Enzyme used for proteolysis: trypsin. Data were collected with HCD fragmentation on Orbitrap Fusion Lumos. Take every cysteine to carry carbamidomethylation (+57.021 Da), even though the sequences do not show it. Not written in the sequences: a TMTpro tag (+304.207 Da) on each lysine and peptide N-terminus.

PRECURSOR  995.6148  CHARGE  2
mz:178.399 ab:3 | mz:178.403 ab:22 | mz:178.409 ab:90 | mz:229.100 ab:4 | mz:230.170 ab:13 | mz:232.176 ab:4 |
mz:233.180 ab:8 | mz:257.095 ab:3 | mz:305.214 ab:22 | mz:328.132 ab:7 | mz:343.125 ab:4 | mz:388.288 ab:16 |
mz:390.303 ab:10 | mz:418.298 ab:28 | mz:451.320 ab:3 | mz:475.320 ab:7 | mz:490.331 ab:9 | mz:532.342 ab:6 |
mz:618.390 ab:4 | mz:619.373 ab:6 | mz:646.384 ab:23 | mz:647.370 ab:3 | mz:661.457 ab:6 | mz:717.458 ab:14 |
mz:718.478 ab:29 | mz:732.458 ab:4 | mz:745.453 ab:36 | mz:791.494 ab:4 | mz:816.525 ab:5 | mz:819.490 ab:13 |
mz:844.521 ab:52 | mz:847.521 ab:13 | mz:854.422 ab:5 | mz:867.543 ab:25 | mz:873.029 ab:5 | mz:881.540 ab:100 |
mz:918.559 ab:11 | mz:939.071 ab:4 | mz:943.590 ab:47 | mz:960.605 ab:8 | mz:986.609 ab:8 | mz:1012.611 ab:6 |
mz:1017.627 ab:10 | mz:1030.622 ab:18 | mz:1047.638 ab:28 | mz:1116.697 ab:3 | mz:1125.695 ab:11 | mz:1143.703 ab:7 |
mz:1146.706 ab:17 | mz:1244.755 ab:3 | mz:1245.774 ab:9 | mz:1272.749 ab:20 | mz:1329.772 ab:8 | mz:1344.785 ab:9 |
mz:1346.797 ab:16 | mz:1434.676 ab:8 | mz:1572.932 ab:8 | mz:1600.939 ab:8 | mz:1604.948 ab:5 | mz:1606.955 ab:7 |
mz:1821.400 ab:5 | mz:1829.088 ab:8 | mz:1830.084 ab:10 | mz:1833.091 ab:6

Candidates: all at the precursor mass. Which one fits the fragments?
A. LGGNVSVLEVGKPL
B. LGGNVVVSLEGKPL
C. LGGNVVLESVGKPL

Pick B, LGGNVVVSLEGKPL. Matched b and y ions by option: 12 for A, 20 for B and 14 for C.

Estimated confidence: 0.99
Interpreted peaks:
  881.540 b(12)²⁺
  844.521 b(6)
  943.590 b(7)
  745.453 b(5)
  718.478 y(4)
  1047.638 y(7)
  418.298 b(1)
  646.384 b(4)
  305.214 cleaved tag
  1272.749 b(10)
  1030.622 b(8)
  1146.706 y(8)
  717.458 a(5)
  847.521 y(5)
  1125.695 b(9)-H2O
  390.303 a(1)
  490.331 int GK
  1245.774 y(9)
  986.609 p-H2O²⁺
  1329.772 b(11)
  960.605 y(6)
  1572.932 y(13)
  1143.703 b(9)
  475.320 b(2)
  532.342 b(3)
  619.373 int EGK
  661.457 y(3)
  1012.611 b(8)-H2O
  816.525 a(6)
  873.029 b(12)-NH3²⁺
  618.390 a(4)
  732.458 int LEGK
  1244.755 a(10)